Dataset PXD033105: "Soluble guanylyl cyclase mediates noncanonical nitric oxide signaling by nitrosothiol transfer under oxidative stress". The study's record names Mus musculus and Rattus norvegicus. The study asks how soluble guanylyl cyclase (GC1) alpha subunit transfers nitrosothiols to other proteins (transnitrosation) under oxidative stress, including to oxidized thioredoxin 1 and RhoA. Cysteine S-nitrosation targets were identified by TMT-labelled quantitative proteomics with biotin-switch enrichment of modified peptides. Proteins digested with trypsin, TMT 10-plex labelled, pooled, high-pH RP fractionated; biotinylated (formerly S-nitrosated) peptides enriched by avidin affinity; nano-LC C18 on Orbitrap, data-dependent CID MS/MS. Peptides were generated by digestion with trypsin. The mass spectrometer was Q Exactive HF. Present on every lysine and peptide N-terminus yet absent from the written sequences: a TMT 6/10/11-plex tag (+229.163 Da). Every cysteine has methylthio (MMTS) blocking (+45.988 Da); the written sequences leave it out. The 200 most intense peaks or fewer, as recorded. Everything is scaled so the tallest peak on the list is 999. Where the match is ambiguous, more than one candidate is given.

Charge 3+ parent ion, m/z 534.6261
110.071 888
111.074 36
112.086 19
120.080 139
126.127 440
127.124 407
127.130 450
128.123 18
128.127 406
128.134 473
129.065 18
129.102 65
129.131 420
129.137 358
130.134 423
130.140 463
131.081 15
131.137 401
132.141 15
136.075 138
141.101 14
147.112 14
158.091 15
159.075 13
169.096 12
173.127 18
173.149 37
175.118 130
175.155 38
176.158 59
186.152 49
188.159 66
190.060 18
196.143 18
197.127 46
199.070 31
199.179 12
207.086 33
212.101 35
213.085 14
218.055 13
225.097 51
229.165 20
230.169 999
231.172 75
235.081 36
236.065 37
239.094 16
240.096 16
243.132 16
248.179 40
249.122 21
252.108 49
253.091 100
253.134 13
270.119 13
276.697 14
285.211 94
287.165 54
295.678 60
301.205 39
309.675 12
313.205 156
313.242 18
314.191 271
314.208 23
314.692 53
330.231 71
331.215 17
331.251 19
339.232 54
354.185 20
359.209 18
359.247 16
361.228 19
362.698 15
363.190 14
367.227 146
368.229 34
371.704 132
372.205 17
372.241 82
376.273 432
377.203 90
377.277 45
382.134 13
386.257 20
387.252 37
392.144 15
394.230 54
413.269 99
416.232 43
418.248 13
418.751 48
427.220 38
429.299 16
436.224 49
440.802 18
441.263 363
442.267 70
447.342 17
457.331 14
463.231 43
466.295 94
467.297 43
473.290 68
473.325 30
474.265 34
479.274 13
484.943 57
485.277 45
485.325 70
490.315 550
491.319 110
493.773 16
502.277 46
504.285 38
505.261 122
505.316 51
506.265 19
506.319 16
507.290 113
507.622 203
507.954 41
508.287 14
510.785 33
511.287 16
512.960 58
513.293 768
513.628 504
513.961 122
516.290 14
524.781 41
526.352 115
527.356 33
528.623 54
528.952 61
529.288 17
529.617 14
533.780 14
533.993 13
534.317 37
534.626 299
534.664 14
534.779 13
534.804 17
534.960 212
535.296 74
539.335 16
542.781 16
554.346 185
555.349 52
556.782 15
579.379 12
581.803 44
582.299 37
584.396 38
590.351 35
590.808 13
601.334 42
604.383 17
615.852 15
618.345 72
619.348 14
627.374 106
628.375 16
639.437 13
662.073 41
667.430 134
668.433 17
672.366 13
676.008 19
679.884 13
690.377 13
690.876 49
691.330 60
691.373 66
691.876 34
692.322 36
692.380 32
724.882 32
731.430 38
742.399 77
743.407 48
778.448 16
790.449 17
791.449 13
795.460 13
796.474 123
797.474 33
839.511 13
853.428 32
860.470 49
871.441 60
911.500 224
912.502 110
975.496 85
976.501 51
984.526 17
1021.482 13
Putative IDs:
1. M[+15.9949]QILEDHNK - 99%
Elemental formula: C63[13C]8H118N16[15N]2O21S
Error: -5.2 ppm
Bonds covered: 8 of 8
Annotated peaks:
Imm-H	110.071
Imm-H isotope	111.074
tag reporter	126.127
tag reporter	127.124
tag reporter	127.130
tag reporter	128.123
tag reporter	128.127
tag reporter	128.134
tag reporter	129.131
tag reporter	129.137
tag reporter	130.134
tag reporter	130.140
tag reporter	131.137
tag reporter isotope	132.141
whole tag	230.169
whole tag isotope	231.172
y3²⁺	314.191
y3²⁺ isotope	314.692
y1-NH3	359.247
y4-H2O²⁺	362.698
y4-NH3²⁺	363.190
y4²⁺	371.704
y4²⁺ isotope	372.205
y1	376.273
b1	377.203
y1 isotope	377.277
internal EDH	382.134
y5-H2O²⁺	427.220
y5²⁺	436.224
b2-CH4SO	441.263
b2-CH4SO isotope	442.267
y2-NH3	473.290
y2	490.315
y2 isotope	491.319
b2	505.261
b2 isotope	506.265
p-CH4SO³⁺	513.293
p-CH4SO³⁺ isotope	513.628
p-CH4SO³⁺ 2nd isotope	513.961
p-H2O³⁺	528.623
p-NH3³⁺	528.952
p-NH3³⁺ isotope	529.288
p-NH3³⁺ 2nd isotope	529.617
p³⁺	534.626
b3-CH4SO	554.346
b3-CH4SO isotope	555.349
b7²⁺	556.782
a3	590.351
b3	618.345
b3 isotope	619.348
y3	627.374
y3 isotope	628.375
b4-CH4SO	667.430
b4-CH4SO isotope	668.433
b4	731.430
y4	742.399
y4 isotope	743.407
b5-CH4SO	796.474
b5-CH4SO isotope	797.474
y5-H2O	853.428
b5	860.470
y5	871.441
b6-CH4SO	911.500
b6-CH4SO isotope	912.502
b6	975.496
b6 isotope	976.501
y6	984.526